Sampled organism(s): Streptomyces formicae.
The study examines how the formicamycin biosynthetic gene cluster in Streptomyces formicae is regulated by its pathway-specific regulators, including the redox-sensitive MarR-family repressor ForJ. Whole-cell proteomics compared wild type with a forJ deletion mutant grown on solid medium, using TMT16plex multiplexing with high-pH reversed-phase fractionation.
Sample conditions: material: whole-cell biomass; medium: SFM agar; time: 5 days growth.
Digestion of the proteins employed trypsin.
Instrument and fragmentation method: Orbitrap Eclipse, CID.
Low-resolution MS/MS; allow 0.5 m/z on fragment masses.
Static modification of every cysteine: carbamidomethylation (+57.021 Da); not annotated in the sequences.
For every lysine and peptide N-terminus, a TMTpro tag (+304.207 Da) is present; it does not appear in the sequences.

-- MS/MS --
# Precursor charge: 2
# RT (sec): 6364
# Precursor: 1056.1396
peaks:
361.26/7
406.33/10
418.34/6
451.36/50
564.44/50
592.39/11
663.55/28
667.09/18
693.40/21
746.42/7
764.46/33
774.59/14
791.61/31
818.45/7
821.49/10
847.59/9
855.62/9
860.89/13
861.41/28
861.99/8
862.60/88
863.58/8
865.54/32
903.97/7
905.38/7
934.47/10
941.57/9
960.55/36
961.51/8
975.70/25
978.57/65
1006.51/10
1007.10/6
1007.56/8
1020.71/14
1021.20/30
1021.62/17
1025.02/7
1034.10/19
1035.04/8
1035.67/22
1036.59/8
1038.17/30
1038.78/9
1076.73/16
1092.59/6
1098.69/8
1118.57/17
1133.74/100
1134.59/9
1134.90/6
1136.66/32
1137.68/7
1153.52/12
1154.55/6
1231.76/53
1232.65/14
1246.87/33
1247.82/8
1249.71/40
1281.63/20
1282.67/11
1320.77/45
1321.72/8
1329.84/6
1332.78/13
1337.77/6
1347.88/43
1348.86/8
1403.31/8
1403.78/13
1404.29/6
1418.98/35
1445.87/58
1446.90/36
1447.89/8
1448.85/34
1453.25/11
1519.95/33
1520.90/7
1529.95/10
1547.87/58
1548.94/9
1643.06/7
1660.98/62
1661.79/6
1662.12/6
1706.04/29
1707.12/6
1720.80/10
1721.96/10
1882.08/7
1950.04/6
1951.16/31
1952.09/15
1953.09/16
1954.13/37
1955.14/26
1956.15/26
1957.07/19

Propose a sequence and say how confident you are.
{"TWTATLGTIAQVLK": 0.99}

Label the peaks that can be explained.
406.33: b1; 451.36: y1; 564.44: y2; 592.39: b2; 663.55: y3; 693.40: b3; 746.42: b4-H2O; 764.46: b4; 774.59: y4-NH3; 791.61: y4; 847.59: b5-H2O; 862.60: y5; 863.58: y5+i; 865.54: b5; 960.55: b6-H2O; 961.51: b6-H2O+i; 975.70: y6; 978.57: b6; 1035.67: b7; 1036.59: b7+i; 1076.73: y7; 1118.57: b8-H2O; 1133.74: y8; 1134.59: y8+i; 1136.66: b8; 1137.68: b8+i; 1231.76: b9-H2O; 1232.65: b9-H2O+i; 1246.87: y9; 1247.82: y9+i; 1249.71: b9; 1320.77: b10; 1321.72: b10+i; 1329.84: y10-H2O; 1347.88: y10; 1348.86: y10+i; 1418.98: y11; 1448.85: b11; 1519.95: y12; 1520.90: y12+i; 1529.95: b12-H2O; 1547.87: b12; 1548.94: b12+i; 1643.06: b13-H2O; 1660.98: b13; 1661.79: b13+i; 1706.04: y13; 1707.12: y13+i

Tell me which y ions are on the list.
y1, y2, y3, y4, y5, y6, y7, y8, y9, y10, y11, y12 and y13.

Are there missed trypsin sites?
No, none.

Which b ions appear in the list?
b1, b2, b3, b4, b5, b6, b7, b8, b9, b10, b11, b12 and b13.